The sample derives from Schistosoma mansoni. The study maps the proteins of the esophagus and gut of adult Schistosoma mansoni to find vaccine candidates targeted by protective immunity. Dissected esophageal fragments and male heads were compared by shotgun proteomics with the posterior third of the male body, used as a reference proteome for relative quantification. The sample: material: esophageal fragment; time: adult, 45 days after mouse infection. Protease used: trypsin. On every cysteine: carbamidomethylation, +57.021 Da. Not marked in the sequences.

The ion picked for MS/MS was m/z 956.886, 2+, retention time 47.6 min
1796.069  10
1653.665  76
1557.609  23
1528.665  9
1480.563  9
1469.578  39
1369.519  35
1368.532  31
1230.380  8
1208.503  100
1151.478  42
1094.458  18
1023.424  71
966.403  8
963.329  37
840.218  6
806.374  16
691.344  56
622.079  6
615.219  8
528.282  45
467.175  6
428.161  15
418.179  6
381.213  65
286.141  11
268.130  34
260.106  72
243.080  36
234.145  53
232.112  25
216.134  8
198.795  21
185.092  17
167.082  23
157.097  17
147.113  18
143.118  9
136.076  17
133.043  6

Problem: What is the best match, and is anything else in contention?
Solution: VCPSTCGGAGCDYFFSK
How sure: 99%

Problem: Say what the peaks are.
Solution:
C(cam) immonium	133.04
Y immonium	136.08
y1	147.11
int PS-28	157.10
int PS-18	167.08
int PS	185.09
y2-18	216.13
a2	232.11
y2	234.15
b2	260.11
int PST-18	268.13
int PST	286.14
y3	381.21
y4	528.28
y5	691.34
y6	806.37
y7	966.40
y8	1023.42
y9	1094.46
y10	1151.48
y11	1208.50
y12	1368.53
y13	1469.58
y15	1653.67

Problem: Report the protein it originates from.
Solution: Laminin beta chain-related (A0A5K4ERY9), residues 1371 to 1387 (not unique: other genes encoding it, 1).

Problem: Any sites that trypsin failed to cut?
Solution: There are none.

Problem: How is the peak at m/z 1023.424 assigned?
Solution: m/z 1023.424 is y8: the last 8 residues (GCDYFFSK), charge 1+.